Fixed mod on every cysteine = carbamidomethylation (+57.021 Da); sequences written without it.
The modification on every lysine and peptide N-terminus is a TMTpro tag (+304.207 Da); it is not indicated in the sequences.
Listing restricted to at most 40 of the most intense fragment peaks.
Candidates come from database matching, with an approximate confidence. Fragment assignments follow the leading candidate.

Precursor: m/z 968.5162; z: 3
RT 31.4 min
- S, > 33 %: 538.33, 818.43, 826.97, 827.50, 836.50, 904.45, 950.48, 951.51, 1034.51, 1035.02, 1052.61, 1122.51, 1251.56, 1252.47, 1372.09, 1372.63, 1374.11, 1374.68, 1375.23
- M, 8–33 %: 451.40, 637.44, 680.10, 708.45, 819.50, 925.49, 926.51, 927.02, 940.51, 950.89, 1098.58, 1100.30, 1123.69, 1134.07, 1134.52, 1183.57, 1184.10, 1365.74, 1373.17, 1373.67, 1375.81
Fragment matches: 1251.56 = b_8, 826.97 = y_10²⁺, 1035.02 = b_13²⁺, 951.51 = y_6, 836.50 = y_5, 1052.61 = y_7, 538.33 = y_2, 1252.47 = b_8 isotope, 1122.51 = b_7, 637.44 = y_3, 926.51 = b_11²⁺, 1134.07 = b_15²⁺, 1183.57 = b_16²⁺ or y_16-H2O²⁺, 708.45 = y_4, 1123.69 = b_7 isotope, 1098.58 = b_14²⁺, 451.40 = y_1
Candidates, best first:
- SQSEEQEEPAKTDQAVSK	99%
Mods: only the fixed ones | Monoisotopic mass: 2902.5341 Da | Share of listed intensity explained: 46% | Bonds covered: 9 of 17 | Protein match: Calcium-independent phospholipase A2-gamma (PNPLA8, Q9NP80) | Position in protein: 319-336 | Taxon: Homo sapiens | Residues whose order the peaks leave open: S1-E7, P9-K11

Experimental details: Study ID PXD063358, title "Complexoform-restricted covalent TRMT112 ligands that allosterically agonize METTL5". Sample species: Homo sapiens. Enzyme: trypsin. The data were collected using CID fragmentation. Fragment tolerance: 0.5 m/z.